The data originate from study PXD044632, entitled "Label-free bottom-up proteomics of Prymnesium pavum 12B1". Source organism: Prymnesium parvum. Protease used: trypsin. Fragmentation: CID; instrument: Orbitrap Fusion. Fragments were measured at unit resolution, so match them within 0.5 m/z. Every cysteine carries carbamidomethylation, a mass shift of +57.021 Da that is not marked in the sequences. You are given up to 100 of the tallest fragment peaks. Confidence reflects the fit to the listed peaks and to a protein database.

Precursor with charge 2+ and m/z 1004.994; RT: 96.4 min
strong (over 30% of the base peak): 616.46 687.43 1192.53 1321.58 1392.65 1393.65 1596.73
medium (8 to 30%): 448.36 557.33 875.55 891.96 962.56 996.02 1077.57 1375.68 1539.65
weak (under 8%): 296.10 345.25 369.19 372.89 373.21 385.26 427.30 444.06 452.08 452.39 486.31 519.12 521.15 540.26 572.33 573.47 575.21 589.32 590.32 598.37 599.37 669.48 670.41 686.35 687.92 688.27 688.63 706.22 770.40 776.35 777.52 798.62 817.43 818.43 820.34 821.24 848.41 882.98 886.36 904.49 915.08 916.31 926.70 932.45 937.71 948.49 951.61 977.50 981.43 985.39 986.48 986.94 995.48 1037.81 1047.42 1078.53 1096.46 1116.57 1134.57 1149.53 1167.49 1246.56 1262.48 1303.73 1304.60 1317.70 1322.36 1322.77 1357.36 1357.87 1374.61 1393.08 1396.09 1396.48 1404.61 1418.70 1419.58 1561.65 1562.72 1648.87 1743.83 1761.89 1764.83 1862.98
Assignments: {"448.36": "y4", "616.46": "y6 +PA", "687.43": "y7 +A", "818.43": "y8 +M", "875.55": "y9 +G", "962.56": "y10 +S", "1077.57": "y11 +D", "1192.53": "y12 +D", "1321.58": "y13 +E", "1392.65": "y14 +A", "1539.65": "y15 +F", "770.40": "y15++", "1596.73": "y16 +G", "848.41": "y17++ +V", "891.96": "y18++ +S", "948.49": "y19++ +L", "817.43": "b8", "932.45": "b9 +D", "1047.42": "b10 +D", "1134.57": "b11 +S", "1561.65": "b16", "1648.87": "b17 +S", "1761.89": "b18 +L", "1862.98": "b19 +T", "598.37": "y6-H2O", "669.48": "y7-H2O", "1374.61": "y14-H2O", "1764.83": "y18-H2O", "452.39": "b5-H2O", "1116.57": "b11-H2O", "1743.83": "b18-H2O", "385.26": "a4", "589.32": "a6", "904.49": "a9", "1375.68": "b14-H2O or y14-NH3", "996.02": "parent-H2O++", "1078.53": "y11 iso1", "1562.72": "b16 iso1"}
Best hit: LLSVGFAEDDSGMAPASLTK
Certainty: 99%
Other contenders: -
Monoisotopic mass: 2007.9823 Da
Matched intensity: 67%
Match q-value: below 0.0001
Protein match: ABC transporter domain-containing protein (AB1Y20_005877, A0AB34J0P1)